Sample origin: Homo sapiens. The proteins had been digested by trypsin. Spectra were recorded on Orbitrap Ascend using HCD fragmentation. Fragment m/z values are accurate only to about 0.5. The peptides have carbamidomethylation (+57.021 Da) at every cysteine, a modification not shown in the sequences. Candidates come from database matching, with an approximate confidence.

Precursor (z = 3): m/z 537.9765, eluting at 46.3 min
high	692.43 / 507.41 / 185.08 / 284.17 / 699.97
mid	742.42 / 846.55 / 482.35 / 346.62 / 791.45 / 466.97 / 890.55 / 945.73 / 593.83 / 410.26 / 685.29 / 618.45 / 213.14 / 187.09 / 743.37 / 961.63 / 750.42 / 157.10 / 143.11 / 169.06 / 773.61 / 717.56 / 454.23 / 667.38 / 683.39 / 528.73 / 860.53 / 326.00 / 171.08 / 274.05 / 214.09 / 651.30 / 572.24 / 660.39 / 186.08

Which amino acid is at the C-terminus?
Arginine [R].

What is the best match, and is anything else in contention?
VNPDLQVEVK[+8.0142]PSIR[+10.0083] 0.99

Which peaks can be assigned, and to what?
* 185.08 = y1
* 482.35 = y4
* 593.83 = y10++
* 618.45 = y5
* 651.30 = y11++
* 667.38 = b6
* 699.97 = y12++
* 717.56 = y6
* 846.55 = y7
* 945.73 = y8

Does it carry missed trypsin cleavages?
Zero missed sites.